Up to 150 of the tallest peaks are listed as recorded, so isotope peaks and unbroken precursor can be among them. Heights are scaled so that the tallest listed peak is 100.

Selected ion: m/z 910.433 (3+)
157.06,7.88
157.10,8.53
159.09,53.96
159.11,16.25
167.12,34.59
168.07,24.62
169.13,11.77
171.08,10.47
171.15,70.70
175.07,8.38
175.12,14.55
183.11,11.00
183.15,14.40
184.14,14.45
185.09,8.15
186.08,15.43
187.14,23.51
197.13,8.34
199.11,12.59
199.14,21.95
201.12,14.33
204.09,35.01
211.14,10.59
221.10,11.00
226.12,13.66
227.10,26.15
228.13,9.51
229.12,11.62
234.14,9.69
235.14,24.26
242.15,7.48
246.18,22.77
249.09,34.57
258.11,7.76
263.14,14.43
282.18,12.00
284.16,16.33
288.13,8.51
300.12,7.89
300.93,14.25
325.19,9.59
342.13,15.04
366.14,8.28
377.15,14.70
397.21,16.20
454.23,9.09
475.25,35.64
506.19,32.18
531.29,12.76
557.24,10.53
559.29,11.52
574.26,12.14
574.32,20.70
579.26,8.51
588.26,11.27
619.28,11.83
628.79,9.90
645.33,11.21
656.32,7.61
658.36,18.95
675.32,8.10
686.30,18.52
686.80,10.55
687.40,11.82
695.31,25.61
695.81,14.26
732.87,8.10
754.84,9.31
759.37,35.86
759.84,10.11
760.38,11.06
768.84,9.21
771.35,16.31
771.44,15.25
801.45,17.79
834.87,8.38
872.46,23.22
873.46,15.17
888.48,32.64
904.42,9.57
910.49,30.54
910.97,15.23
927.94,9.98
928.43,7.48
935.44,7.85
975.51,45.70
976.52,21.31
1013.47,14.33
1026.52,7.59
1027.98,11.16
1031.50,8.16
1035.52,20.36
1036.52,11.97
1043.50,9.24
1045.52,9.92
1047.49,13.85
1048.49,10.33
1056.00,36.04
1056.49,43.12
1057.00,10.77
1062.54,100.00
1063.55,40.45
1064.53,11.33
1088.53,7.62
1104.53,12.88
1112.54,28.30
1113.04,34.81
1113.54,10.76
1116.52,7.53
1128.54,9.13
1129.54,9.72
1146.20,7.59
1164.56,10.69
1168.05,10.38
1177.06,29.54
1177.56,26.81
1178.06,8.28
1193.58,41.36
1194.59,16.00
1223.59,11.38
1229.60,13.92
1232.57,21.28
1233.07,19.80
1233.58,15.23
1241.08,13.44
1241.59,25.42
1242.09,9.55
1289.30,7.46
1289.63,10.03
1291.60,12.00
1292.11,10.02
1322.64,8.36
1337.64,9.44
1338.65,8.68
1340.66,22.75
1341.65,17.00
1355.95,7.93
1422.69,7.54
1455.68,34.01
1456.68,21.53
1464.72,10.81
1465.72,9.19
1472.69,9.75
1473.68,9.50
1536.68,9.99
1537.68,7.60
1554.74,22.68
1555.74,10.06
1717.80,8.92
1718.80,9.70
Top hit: M[+15.9949]TQELGAQHYVDFMSSSNLVNDVK (0.90)
Elemental formula: C116H181N31O41S2
Calculated monoisotopic mass: 2728.2473 Da
Bonds covered: 19 of 23
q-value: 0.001
Measured neutral mass: 2728.277 Da
Residues whose order the peaks leave open: G6-Q8, N21-D22, V23-K24
Marked peaks: 157.06 internal SS-H2O, 175.07 internal SS, 185.09 b2-CH4SO, 221.10 a2, 228.13 internal NL, 235.14 internal YV-CO, 242.15 internal LGA, 246.18 y2, 249.09 b2, 258.11 internal QE, 263.14 internal YV, 377.15 b3, 475.25 y4, 506.19 b4, 574.32 y5, 579.26 b10-H2O++, 588.26 b10++, 619.28 b5, 628.79 b11-H2O++, 686.30 b12-H2O++, 686.80 b12-H2O++ 13C, 687.40 y6, 695.31 b12++, 695.81 b12++ 13C, 759.84 b13-H2O++, 768.84 b13++, 801.45 y7, 888.48 y8, 904.42 p-H2O+++, 927.94 y16++, 928.43 y16++ 13C, 975.51 y9, 976.52 y9 13C, 1045.52 y10-NH3, 1056.00 y19++, 1056.49 y19++ 13C, 1057.00 y19++ 13C2, 1062.54 y10, 1063.55 y10 13C, 1112.54 y20++, 1113.04 y20++ 13C, 1113.54 y20++ 13C2, 1168.05 y21-H2O++, 1177.06 y21++, 1177.56 y21++ 13C, 1178.06 y21++ 13C2, 1193.58 y11, 1194.59 y11 13C, 1232.57 y22-NH3++, 1233.07 y22-NH3++ 13C, 1233.58 y22-NH3++ 13C2, 1291.60 y23++, 1292.11 y23++ 13C, 1322.64 y12-H2O, 1340.66 y12, 1341.65 y12 13C, 1455.68 y13, 1456.68 y13 13C, 1472.69 b13-CH4SO, 1473.68 b13-CH4SO 13C, 1536.68 b13, 1537.68 b13 13C, 1554.74 y14, 1555.74 y14 13C, 1717.80 y15, 1718.80 y15 13C

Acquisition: Mycelia grown in YEPD, lysed in urea buffer, TCA/acetone precipitated, trypsin digested, high-pH reverse-phase fractionated, anti-lactyllysine immunoaffinity enriched; nanoLC C18 reversed-phase, Q Exactive Orbitrap data-dependent MS/MS. The proteins had been digested by trypsin. Fragment spectra were generated by HCD and measured on Q Exactive HF.